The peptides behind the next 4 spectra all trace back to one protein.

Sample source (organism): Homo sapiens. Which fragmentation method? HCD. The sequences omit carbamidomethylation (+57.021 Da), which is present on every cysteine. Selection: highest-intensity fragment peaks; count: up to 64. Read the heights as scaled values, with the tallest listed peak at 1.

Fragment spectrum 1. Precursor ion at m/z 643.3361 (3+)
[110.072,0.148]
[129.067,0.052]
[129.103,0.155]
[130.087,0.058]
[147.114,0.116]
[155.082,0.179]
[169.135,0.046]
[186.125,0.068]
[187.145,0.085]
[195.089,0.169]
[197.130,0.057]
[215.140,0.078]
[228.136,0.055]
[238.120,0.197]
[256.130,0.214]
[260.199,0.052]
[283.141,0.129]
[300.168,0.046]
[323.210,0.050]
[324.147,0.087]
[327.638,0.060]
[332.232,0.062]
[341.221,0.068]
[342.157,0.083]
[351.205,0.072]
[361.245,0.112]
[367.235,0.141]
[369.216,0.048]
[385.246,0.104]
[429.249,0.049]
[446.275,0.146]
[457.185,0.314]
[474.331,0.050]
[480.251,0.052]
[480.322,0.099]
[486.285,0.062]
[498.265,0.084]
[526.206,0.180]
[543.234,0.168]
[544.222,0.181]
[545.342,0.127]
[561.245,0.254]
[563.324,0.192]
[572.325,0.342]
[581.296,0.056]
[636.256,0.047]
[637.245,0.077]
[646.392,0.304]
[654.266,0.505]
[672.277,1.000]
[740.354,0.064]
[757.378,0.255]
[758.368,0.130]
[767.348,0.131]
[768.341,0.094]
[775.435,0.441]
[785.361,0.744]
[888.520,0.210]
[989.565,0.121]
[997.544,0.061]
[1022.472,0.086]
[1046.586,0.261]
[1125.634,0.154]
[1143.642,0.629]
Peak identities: 110.07 imm H, 129.10 y1-H2O, 130.09 y1-NH3, 147.11 y1, 155.08 int PG, 186.13 int GK, 187.15 int TL-CO, 195.09 b2, 197.13 int TL-H2O, 215.14 int TL, 238.12 int PGT-H2O, 256.13 int PGT, 300.17 int NGK, 324.15 b3-H2O, 327.64 b6-H2O++, 332.23 y3, 342.16 b3, 369.22 int LPGT, 429.25 y4-NH3, 446.28 y4, 457.19 b4, 486.29 y9-H2O++, 526.21 b5-H2O, 544.22 b5, 545.34 y5, 563.32 y11-H2O++, 572.33 y11++, 646.39 y6, 654.27 b6-H2O, 672.28 b6, 767.35 b7-H2O, 768.34 b7-NH3, 775.44 y7, 785.36 b7, 888.52 y8, 989.57 y9, 1022.47 b10-H2O, 1046.59 y10, 1125.63 y11-H2O, 1143.64 y11
Top hit: HGFDSQLPGTLETVNGKK
Confidence: 99%

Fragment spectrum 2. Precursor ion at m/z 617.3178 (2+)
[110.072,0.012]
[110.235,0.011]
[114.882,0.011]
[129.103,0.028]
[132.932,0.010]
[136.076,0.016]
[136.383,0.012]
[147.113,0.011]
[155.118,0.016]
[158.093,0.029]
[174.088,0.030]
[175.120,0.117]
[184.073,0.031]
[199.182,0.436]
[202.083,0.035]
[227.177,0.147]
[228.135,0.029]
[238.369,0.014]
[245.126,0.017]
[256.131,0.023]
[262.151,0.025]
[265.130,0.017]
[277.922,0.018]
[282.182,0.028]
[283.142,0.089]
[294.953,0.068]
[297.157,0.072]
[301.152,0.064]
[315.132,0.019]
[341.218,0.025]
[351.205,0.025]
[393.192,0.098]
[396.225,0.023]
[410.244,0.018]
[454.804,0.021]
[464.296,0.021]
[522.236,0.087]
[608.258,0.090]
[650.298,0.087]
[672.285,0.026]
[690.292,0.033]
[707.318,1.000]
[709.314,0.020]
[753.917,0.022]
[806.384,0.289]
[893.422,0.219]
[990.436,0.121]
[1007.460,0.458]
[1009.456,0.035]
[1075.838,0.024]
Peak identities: 158.09 y1-NH3, 174.09 int NS-CO, 175.12 y1, 184.07 int NS-H2O, 199.18 a2, 202.08 int NS, 227.18 b2, 228.14 int LN, 245.13 y2-NH3, 262.15 y2, 283.14 int NSV-H2O, 301.15 int NSV, 315.13 int GQE, 341.22 b3, 393.19 y3, 410.24 b4-H2O, 522.24 y4, 650.30 y5, 690.29 y6-NH3, 707.32 y6, 806.38 y7, 893.42 y8, 990.44 y9-NH3, 1007.46 y9
Top hit: LLNSVGQEMSR
Confidence: 99%

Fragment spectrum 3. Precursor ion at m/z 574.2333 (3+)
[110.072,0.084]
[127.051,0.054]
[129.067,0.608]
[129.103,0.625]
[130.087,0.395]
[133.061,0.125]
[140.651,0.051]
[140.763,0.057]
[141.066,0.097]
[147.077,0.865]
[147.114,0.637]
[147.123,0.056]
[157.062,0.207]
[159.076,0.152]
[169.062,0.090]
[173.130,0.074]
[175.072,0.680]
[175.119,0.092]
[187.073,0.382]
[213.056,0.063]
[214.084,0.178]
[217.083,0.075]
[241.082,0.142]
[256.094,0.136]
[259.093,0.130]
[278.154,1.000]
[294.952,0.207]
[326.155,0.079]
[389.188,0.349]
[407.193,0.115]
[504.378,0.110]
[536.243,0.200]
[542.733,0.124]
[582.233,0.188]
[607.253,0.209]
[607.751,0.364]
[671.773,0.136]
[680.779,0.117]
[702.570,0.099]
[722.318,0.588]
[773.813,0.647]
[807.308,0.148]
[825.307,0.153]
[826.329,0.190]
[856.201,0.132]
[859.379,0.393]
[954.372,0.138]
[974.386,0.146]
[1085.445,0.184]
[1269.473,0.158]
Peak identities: 110.07 imm H, 129.10 y1-H2O, 130.09 y1-NH3, 147.08 a2, 147.11 y1, 157.06 b2-H2O, 159.08 int GE-CO, 169.06 int GE-H2O, 175.07 b2, 187.07 int GE, 214.08 b3-H2O, 241.08 int EE-H2O, 259.09 int EE, 278.15 y2, 389.19 y3-H2O, 407.19 y3, 536.24 y4, 542.73 y8-H2O++, 582.23 int HWEE, 607.25 y9-H2O++, 607.75 y9-NH3++, 671.77 y10-H2O++, 680.78 y10++, 722.32 y5, 773.81 y12++, 859.38 y6, 1085.45 y8-NH3
Top hit: SSGEEEQDHWEEMK
Confidence: 99%

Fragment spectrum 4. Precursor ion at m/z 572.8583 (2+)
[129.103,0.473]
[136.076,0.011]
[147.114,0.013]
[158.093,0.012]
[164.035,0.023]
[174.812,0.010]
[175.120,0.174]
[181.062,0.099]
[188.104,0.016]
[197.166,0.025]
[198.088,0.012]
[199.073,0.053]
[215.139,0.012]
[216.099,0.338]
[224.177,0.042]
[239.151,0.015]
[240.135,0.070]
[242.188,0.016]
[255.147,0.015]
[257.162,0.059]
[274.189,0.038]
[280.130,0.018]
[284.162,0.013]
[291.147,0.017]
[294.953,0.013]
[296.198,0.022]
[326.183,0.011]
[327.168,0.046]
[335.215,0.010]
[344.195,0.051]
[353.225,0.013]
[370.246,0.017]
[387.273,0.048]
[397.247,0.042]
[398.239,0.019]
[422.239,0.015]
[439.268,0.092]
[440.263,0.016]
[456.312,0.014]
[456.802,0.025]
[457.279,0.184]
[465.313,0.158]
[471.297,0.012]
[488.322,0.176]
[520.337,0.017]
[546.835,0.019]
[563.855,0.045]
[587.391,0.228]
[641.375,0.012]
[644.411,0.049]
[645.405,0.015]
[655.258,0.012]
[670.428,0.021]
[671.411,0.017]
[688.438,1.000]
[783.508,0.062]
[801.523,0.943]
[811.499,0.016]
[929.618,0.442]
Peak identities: 158.09 y1-NH3, 175.12 y1, 188.10 a2, 198.09 b2-H2O, 199.07 b2-NH3, 215.14 int LT, 216.10 b2, 242.19 int KL, 257.16 y2-NH3, 274.19 y2, 326.18 b3-H2O, 327.17 b3-NH3, 344.20 b3, 370.25 y3-NH3, 387.27 y3, 439.27 b4-H2O, 456.31 y8-H2O++, 456.80 y8-NH3++, 457.28 b4, 465.31 y8++, 471.30 y4-NH3, 488.32 y4, 520.34 y9-H2O++, 563.86 p-H2O++, 587.39 y5, 670.43 y6-H2O, 671.41 y6-NH3, 688.44 y6, 783.51 y7-H2O, 801.52 y7, 929.62 y8
Top hit: SQKLTVTIVR
Confidence: 99%

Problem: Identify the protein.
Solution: Synaptotagmin-16 (SYT16, Q17RD7).

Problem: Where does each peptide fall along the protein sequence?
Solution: HGFDSQLPGTLETVNGKK (156-173), SQKLTVTIVR (364-373), LLNSVGQEMSR (549-559), SSGEEEQDHWEEMK (616-629).

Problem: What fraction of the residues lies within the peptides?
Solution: Sequence coverage: 53/645 residues, 8%.